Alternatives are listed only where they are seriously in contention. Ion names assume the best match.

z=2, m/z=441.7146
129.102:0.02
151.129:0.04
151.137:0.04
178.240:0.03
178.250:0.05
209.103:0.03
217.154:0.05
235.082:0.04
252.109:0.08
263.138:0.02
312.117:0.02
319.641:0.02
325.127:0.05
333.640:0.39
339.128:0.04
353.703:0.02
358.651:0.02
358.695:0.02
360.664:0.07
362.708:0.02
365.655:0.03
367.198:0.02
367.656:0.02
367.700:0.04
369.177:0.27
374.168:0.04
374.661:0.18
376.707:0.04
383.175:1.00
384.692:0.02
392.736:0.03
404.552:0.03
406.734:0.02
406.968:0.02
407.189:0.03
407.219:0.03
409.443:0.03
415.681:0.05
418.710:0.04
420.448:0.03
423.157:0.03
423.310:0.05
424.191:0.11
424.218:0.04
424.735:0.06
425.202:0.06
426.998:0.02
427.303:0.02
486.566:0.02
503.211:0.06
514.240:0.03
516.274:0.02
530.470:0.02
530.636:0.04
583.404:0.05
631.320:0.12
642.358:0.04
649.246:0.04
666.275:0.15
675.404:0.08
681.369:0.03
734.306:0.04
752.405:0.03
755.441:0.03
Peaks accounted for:
217.154	y2 +VV
631.320	y6
384.692	y7²⁺ +H
252.109	b2 +NH
503.211	b5 +GGH
666.275	b6 +Y
333.640	b6²⁺
383.175	b7²⁺ +V
235.082	b2-NH3
649.246	b6-NH3
325.127	b6-NH3²⁺
374.168	b7-H2O²⁺
374.661	b7-NH3²⁺
263.138	internal YV
Likeliest peptide: NHGGHYVV
Confidence in the match: 99%
Mods: none
Theoretical neutral mass: 881.4144 Da
Matched intensity: 53%
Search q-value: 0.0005
Source protein: Ubiquitin carboxyl-terminal hydrolase 7 (USP7, Q93009)
Position in protein: 460-467
Species: Homo sapiens

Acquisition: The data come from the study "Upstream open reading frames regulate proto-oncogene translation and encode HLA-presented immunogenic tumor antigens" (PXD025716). Material from Homo sapiens was analysed. Sample conditions: material: CD34-enriched hematopoietic progenitor cells from mobilized blood; clinical group: benign (no hematological malignancy); extract: HLA class I peptides (W6/32 immunoaffinity); method: nano-LC-MS/MS, Orbitrap Fusion Lumos, CID, positive. Keep in mind that nobody digested this sample with a protease before measuring it. Fragmentation type: CID.